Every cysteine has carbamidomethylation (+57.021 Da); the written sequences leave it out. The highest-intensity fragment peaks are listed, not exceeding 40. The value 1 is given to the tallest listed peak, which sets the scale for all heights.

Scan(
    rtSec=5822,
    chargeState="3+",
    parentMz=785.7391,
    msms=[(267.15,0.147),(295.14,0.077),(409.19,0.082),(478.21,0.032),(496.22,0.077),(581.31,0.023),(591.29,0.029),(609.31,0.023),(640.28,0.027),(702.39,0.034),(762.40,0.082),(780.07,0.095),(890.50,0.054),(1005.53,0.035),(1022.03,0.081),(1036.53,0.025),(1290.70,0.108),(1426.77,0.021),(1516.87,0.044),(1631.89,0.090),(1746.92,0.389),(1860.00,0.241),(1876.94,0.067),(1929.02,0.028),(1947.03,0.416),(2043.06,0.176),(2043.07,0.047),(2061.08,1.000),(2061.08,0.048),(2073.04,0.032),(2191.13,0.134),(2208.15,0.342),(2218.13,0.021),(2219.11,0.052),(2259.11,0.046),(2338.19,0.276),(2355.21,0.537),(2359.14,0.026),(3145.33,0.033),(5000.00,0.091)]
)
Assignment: FFNSLDDLISVVDKPEELFK
Estimated confidence: 99%
Close rivals: n/a
Chemical formula: C110H167N23O34 | Calculated monoisotopic mass: 2354.2046 Da | Residues whose order the peaks leave open: S10-V12, P15-K20
Identified fragments:
y6 762.40
y7 890.50
y8 1005.53
y11 1290.70
y12^2 702.39
y13 1516.87
y14 1631.89
y15 1746.92
y16 1860.00
y17 1947.03
y18 2061.08
y19 2208.15
b2 295.14
b3 409.19
b4 496.22
b5 609.31
y17-H2O 1929.02
y18-H2O 2043.07
y18-H2O^2 1022.03
b4-H2O 478.21
b5-H2O 591.29
a2 267.15
p-NH3^3 780.07
p 2355.21

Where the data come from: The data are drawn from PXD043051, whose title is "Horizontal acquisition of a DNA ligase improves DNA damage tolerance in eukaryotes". The sample was prepared from Adineta vaga. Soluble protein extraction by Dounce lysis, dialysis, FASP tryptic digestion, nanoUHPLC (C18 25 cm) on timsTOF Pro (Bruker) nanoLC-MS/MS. The sample: material: whole animal soluble protein extract. Enzymatic digestion was performed using trypsin. Recorded on timsTOF Pro.